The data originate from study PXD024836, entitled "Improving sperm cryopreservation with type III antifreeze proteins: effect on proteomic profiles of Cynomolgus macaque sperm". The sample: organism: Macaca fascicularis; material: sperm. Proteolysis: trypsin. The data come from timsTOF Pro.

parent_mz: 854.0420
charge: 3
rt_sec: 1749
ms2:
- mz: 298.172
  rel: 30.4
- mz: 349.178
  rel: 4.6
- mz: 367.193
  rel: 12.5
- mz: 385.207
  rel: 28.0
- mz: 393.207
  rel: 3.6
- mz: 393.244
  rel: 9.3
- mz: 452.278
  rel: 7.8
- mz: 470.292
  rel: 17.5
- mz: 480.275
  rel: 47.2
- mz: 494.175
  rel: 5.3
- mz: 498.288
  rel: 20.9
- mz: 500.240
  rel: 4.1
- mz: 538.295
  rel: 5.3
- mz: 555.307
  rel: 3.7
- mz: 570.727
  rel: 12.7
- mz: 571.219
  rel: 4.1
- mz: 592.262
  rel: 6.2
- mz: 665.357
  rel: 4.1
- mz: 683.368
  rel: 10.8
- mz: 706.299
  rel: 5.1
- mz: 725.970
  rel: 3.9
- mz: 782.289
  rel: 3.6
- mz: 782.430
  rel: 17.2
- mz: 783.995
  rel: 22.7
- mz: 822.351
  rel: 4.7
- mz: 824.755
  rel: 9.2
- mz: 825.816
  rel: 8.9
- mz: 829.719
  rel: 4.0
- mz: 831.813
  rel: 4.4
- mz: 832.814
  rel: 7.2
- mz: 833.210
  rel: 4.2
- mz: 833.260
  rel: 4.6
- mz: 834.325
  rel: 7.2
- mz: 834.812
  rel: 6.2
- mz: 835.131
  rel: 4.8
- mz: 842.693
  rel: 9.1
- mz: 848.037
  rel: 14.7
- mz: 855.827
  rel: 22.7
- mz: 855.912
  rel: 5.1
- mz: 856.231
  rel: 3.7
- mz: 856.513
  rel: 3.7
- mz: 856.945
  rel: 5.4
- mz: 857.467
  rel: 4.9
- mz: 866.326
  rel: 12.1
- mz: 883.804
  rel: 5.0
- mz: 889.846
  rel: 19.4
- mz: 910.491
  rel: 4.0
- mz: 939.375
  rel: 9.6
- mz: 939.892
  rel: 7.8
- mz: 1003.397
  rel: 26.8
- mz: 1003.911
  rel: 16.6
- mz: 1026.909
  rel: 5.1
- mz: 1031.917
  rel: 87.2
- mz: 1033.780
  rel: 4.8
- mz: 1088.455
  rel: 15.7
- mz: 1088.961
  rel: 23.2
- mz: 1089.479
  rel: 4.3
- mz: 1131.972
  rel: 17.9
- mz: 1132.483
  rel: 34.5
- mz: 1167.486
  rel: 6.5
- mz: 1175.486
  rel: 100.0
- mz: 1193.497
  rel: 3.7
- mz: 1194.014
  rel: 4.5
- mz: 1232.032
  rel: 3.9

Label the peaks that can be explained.
  1175.486 y20++
  1031.917 y17++
  480.275 b5-H2O
  1132.483 y19++ iso1
  298.172 b3
  385.207 b4
  1003.397 y8
  1088.961 y18++ iso1
  783.995 y20+++
  498.288 b5
  889.846 y14++
  1131.972 y19++
  470.292 a5
  782.430 b8
  1088.455 y18++
  848.037 parent-H2O+++
  570.727 y9++
  367.193 b4-H2O
  866.326 y7
  683.368 b7
  939.375 y15++
  825.816 y13++
  592.262 y5
  706.299 y6
  665.357 b7-H2O
  910.491 b9
  1232.032 y21++
  1193.497 b21++
  555.307 b6
  782.289 y12++

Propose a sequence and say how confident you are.
PISSIGQVQSYMEHHC[+57.0215]NNSTDR (99%)